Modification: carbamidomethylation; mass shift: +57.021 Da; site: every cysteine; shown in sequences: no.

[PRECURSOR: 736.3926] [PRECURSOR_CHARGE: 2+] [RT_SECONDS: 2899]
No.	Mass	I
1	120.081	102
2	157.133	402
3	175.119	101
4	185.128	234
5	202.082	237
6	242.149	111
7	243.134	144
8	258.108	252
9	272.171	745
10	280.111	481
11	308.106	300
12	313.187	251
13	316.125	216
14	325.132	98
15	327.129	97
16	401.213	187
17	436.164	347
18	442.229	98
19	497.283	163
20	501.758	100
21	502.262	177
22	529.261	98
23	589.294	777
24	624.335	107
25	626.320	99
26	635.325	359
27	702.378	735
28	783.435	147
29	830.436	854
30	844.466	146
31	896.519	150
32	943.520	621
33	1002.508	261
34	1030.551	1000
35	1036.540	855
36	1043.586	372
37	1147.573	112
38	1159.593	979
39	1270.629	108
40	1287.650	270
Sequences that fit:
1. ALQESLQLSTEPR, probability 99%
Mods: none; Formula: C62H106N18O23; Theoretical neutral mass: 1470.7678 Da; Precursor mass error: +1.9 ppm; Explained intensity: 66%; Backbone bonds with an ion: 11 of 12; Source protein: Ankyrin repeat domain-containing protein 13D (ANKRD13D, Q6ZTN6); Taxon: Homo sapiens; Observed mass: 1470.771 Da
Fragment assignments: a2 157.13; y1 175.12; b2 185.13; internal LQ 242.15; internal QE 258.11; y2 272.17; b3 313.19; y3 401.21; b4 442.23; y4 502.26; b5 529.26; y5 589.29; b6-H2O 624.34; y11-H2O²⁺ 635.33; y6 702.38; y7 830.44; y8 943.52; y9 1030.55; y10 1159.59; y11-NH3 1270.63; y11 1287.65

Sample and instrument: Sample source (organism): Homo sapiens. Experimental condition: strain: U2OS; material: cells; genotype: overexpression of TMEM55B-GFP; extract: GFP immunoprecipitation, gel bands. enzyme=trypsin. These are HCD spectra acquired on Orbitrap Fusion Lumos.